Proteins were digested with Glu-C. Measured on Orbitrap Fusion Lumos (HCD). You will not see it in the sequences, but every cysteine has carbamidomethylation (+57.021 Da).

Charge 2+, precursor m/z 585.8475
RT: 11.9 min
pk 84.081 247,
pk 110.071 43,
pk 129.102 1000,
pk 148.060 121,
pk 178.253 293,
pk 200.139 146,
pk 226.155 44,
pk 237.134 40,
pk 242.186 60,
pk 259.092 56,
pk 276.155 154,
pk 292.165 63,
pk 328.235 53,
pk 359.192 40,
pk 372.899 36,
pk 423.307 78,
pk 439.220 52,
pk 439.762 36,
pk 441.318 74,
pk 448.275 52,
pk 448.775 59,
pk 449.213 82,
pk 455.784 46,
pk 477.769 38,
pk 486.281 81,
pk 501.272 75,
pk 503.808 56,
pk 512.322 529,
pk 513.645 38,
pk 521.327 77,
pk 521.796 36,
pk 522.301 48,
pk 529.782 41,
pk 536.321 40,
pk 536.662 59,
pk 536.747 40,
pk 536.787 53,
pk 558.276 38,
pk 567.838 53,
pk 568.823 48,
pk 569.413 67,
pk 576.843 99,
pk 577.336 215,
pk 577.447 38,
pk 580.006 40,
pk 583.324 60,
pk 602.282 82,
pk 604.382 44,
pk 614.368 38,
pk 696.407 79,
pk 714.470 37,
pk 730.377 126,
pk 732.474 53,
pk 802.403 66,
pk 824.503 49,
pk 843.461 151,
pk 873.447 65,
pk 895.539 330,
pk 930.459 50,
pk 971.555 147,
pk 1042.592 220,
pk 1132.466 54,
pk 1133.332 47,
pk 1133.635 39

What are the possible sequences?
{"KAKLKYYKE": "very high"}

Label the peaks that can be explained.
512.322 -> b8++, 895.539 -> b7+, 84.081 -> immonium K-NH3, 1042.592 -> y8+, 577.336 -> prec-NH3++, 276.155 -> y2+, 843.461 -> y6+, 971.555 -> y7+, 200.139 -> b2+, 730.377 -> y5+, 148.060 -> y1+, 576.843 -> prec-H2O++, 602.282 -> y4+, 486.281 -> y7++, 423.307 -> b4-H2O+, 441.318 -> b4+, 569.413 -> b5+, 292.165 -> internal-KY, 583.324 -> internal-KYYK, 242.186 -> internal-KL, 448.775 -> b7++ 13C, 503.808 -> b8-NH3++, 732.474 -> b6+, 328.235 -> b3+, 439.220 -> y3+, 448.275 -> b7++, 477.769 -> y7-NH3++, 714.470 -> b6-H2O+, 521.796 -> y8++, 439.762 -> b7-NH3++